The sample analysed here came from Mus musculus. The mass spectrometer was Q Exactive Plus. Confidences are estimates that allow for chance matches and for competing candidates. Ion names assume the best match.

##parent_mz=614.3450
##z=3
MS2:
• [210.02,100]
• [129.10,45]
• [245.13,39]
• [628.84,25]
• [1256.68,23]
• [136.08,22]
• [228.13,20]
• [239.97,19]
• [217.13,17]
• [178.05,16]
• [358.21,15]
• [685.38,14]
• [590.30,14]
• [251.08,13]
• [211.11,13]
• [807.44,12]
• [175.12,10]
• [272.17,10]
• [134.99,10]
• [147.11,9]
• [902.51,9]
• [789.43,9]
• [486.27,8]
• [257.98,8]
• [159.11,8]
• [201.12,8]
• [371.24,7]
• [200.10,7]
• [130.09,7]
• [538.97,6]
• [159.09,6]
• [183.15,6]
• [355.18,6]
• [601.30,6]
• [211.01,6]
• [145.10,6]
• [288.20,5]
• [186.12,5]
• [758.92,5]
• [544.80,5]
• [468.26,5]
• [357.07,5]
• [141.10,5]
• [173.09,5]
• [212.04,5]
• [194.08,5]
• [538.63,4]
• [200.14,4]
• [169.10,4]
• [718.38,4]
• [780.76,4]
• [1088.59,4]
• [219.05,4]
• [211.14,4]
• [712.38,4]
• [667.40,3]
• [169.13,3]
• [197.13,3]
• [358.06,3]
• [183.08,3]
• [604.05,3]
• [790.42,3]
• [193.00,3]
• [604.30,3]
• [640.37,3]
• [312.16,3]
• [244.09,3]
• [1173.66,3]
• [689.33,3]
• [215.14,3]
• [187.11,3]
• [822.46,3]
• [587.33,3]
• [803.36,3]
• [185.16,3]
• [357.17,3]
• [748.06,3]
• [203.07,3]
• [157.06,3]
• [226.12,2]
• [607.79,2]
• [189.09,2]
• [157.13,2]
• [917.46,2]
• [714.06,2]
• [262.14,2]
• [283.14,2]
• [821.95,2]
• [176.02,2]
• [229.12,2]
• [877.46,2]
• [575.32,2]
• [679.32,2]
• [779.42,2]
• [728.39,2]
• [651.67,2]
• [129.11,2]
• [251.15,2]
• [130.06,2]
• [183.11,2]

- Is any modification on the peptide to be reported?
  Yes. Modification list: carbamidomethylation on C14.

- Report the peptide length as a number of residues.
  Residues: 16.

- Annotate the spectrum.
  147.11 (y1); 590.30 (y5); 718.38 (y6); 789.43 (y7); 902.51 (y8); 1088.59 (y9); 544.80 (y9(2+)); 1256.68 (y11); 628.84 (y11(2+)); 685.38 (y12(2+)); 758.92 (y13(2+)); 807.44 (y14(2+)); 538.63 (y14(3+)); 228.13 (b2); 129.10 (y1-H2O); 130.09 (y1-NH3); 211.11 (b2-NH3); 200.14 (a2); 355.18 (internal PAW); 358.21 (internal PFL); 468.26 (internal LPAW); 486.27 (internal QPFL); 667.40 (internal PAWLAK); 712.38 (internal PFLPAW); 159.09 (immonium W); 538.97 (y14(3+) iso1)

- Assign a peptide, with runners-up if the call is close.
  VQPFLPAWLAKPSC[+57.0215]VK
Assignment confidence: very high